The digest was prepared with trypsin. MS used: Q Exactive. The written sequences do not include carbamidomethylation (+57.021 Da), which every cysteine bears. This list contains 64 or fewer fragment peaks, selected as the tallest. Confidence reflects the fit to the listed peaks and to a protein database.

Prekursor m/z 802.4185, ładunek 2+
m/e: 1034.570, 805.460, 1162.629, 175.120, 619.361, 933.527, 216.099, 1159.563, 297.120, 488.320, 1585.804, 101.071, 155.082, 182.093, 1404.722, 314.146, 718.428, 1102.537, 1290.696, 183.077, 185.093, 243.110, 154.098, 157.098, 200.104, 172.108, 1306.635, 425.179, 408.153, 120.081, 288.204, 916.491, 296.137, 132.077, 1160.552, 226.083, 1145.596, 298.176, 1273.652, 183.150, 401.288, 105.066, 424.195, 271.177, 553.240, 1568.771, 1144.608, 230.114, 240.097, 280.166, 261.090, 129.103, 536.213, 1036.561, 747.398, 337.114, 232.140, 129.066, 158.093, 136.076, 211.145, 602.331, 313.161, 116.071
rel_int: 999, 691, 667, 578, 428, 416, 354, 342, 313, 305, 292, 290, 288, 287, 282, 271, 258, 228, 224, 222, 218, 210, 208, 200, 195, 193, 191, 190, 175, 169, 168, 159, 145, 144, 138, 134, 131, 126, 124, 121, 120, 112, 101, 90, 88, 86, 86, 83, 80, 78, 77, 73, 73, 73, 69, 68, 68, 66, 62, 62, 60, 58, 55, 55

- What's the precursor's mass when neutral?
  (m/z − 1.00728) × 2 = 1602.822 Da.

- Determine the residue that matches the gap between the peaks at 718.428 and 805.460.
  Subtraction gives 87.032, which matches the residue mass of serine (S) (87.032).

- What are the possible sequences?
  - QANQQTQSVMSLLR 99%

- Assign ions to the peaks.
  - 1034.570: y9
- 805.460: y7
- 1162.629: y10
- 175.120: y1
- 619.361: y5
- 933.527: y8
- 216.099: internal QS
- 297.120: b3-NH3
- 488.320: y4
- 101.071: a1
- 182.093: b2-H2O
- 1404.722: y12
- 314.146: b3
- 718.428: y6
- 1290.696: y11
- 183.077: b2-NH3
- 243.110: internal NQ
- 200.104: b2
- 172.108: a2
- 425.179: b4-NH3
- 288.204: y2
- 916.491: y8-NH3
- 296.137: b3-H2O
- 1145.596: y10-NH3
- 1273.652: y11-NH3
- 401.288: y3
- 424.195: b4-H2O
- 271.177: y2-NH3
- 553.240: b5-NH3
- 1144.608: y10-H2O
- 230.114: internal QT
- 158.093: y1-NH3
- 602.331: y5-NH3

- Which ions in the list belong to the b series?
  b2 and b3.

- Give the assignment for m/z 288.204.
  That's y2 at m/z 288.204, in other words the last 2 residues (LR), charge 1+.

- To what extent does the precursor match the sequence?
  Calc. m/z 802.4147, error +4.8 ppm.